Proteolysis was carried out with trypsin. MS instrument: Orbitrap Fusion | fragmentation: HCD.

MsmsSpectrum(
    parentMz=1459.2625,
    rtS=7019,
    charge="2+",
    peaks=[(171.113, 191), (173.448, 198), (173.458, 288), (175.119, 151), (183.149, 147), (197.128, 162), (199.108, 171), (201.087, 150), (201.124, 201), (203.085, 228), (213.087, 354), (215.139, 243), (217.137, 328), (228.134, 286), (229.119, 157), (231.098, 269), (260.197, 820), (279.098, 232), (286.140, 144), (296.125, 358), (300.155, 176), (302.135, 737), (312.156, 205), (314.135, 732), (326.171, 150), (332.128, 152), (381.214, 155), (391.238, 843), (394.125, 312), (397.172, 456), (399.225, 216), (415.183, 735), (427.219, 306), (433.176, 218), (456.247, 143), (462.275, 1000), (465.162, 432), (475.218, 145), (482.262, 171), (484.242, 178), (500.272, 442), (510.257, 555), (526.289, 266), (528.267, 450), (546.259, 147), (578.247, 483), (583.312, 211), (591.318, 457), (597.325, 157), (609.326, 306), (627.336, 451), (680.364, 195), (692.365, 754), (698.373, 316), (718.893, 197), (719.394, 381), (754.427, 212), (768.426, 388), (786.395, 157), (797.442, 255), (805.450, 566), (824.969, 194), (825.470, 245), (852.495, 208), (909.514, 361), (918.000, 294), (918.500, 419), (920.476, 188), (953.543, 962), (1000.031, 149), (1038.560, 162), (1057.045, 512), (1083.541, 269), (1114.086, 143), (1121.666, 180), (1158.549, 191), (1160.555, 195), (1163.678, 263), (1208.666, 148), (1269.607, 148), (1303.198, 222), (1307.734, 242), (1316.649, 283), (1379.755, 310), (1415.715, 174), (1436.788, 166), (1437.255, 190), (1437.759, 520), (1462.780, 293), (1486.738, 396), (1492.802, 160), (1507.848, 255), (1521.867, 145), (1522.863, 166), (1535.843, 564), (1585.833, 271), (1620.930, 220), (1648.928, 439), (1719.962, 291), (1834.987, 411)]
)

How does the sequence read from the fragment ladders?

The precursor has m/z 1459.2625 and charge 2+, which gives a neutral mass of 2916.510 Da.

y series, read from the C-terminus, beginning at water plus a proton (19.018):
y2 260.197: +241.179 = maybe K + L/I; order not shown
y3 391.238: +131.041 = M
y4 462.275: +71.037 = A
y5 591.318: +129.043 = E
y6 692.365: +101.047 = T
y7 805.450: +113.085 = L/I
y8 920.476: +115.026 = D
y9 1083.541: +163.065 = Y
y? 1269.607: +186.066 = maybe W, or A + D, or E + G; order not shown
Remaining mass between the last y ion and MH+: 1647.91 = a gap, not read here

From the N-terminus, the b series, with one proton (1.007) as its origin:
b2 199.108: +198.101 = maybe P + T; order not shown
b3 314.135: +115.027 = D
b4 415.183: +101.048 = T
b5 528.267: +113.084 = L/I
b6 627.336: +99.069 = V
b7 698.373: +71.037 = A
b8 797.442: +99.069 = V
b9 953.543: +156.101 = R
b11 1163.678: +210.135 = maybe L/I + P; order not shown
b13 1379.755: +216.077 = maybe D + T, or E + S; order not shown
b14 1436.788: +57.033 = G
b15 1535.843: +99.055 = V
b16 1648.928: +113.085 = L/I
b17 1719.962: +71.034 = A
b18 1834.987: +115.025 = D

Result: <gap 198.101>DTLVAVR<gap 210.135><gap 216.077>GVLADYDLTEAM<gap 241.179>, incomplete where a mass is shown. Read L as L or I.

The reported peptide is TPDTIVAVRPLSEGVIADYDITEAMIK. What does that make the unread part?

- TP: calculated 198.100, observed 198.101
- PL: calculated 210.137, observed 210.135
- SE: calculated 216.075, observed 216.077
- IK: calculated 241.179, observed 241.179
The peptide's calculated mass is 2916.515 Da.

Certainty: 0.99
Identified fragments:
- y4, 462.28
- b9, 953.54
- y3, 391.24
- y2, 260.20
- y6, 692.37
- TEA internal, 302.14
- b4, 415.18
- b3, 314.14
- y7, 805.45
- b15, 1535.84
- b5-H2O, 510.26
- b20++, 1057.05
- y5, 591.32
- b4-H2O, 397.17
- b6, 627.34
- b5, 528.27
- a5, 500.27
- b16, 1648.93
- ADYD internal, 465.16
- b18++ iso1, 918.50
- b18, 1834.99
- b15++, 768.43
- b3-H2O, 296.13
- PD internal, 213.09
- b7, 698.37
- DYD internal, 394.13
- b13, 1379.76
- b6-H2O, 609.33
- PDTI internal, 427.22
- b18++, 918.00
- b17, 1719.96
- TE internal, 231.10
- y9, 1083.54
- PDTIV internal, 526.29
- b11, 1163.68
- b8, 797.44
- a15, 1507.85
- b16++ iso1, 825.47
- TI internal, 215.14
- DY internal, 279.10
- AM internal, 203.09
- a16, 1620.93
- TEAM internal, 433.18
- EGVI internal, 399.23
- PLSEGV internal, 583.31
- LS internal, 201.12
- b14++, 718.89
- b7-H2O, 680.36
- b16++, 824.97
- a2, 171.11
- y8, 920.48
- PLSEG internal, 484.24
- IAD internal, 300.16
- b2, 199.11
- b14, 1436.79
- TI-H2O internal, 197.13
- PDTIVA internal, 597.33
- DI internal, 229.12
- EAM internal, 332.13
- EA internal, 201.09
- y11, 1269.61
- a3, 286.14